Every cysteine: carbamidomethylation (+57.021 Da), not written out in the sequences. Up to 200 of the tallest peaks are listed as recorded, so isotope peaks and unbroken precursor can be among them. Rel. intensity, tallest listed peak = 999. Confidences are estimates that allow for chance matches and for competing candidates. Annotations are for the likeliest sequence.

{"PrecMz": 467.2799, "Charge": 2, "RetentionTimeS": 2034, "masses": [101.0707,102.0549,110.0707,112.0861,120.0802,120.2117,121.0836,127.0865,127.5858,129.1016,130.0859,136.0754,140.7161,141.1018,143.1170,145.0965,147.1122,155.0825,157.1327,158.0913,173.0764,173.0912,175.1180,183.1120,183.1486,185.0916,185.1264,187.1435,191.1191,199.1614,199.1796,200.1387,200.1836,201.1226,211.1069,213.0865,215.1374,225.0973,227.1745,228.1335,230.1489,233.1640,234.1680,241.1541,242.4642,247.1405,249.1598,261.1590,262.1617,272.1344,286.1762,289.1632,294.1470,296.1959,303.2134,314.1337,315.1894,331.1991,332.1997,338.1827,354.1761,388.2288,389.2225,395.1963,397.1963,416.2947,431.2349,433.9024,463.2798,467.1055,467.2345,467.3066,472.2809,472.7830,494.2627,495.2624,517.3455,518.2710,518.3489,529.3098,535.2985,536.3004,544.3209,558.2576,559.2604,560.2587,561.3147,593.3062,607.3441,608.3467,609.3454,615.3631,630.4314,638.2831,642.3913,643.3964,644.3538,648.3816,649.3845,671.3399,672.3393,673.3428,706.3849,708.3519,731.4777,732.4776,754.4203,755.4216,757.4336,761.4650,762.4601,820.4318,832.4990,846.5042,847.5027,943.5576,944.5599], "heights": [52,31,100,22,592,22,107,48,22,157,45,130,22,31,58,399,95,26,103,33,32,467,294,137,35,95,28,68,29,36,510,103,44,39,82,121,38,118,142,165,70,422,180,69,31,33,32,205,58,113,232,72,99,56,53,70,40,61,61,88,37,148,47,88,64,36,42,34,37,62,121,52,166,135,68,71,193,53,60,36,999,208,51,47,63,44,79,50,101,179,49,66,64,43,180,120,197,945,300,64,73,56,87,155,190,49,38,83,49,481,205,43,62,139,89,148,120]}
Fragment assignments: y1 +R = 175.1180; y2 +N = 289.1632; y3 +V = 388.2288; y4 +F = 535.2985; y5 +I = 648.3816; y6 +I = 761.4650; y7 +A = 832.4990; b2 +TA = 173.0912; b3 +I = 286.1762; y1-NH3 = 158.0913; y2-NH3 = 272.1344; y4-NH3 = 518.2710; b2-H2O = 155.0825; a2 = 145.0965; internal AI-CO = 157.1327; internal AI = 185.1264; internal II-CO = 199.1796; internal II = 227.1745; internal IF-CO = 233.1640; internal IF = 261.1590; R-NH3 immonium = 112.0861; F immonium = 120.0802; F immonium isotope = 121.0836; internal II-CO isotope = 200.1836; internal IF isotope = 262.1617; y4 isotope = 536.3004; y5 isotope = 649.3845
Peptide: TAIIFVNR [firm, 99%]
Elemental formula: C43H72N12O11
Theoretical neutral mass: 932.5444 Da
Matched intensity: 50%
Bond coverage: 7 of 7
Species: Saccharomyces cerevisiae
Residues the ladder does not order: none

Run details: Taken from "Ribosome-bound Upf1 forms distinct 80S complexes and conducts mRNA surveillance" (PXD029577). The specimen is from Saccharomyces cerevisiae. The sample: method: Orbitrap Fusion Lumos, C-terminal FLAG tag dataset. Proteolysis: trypsin.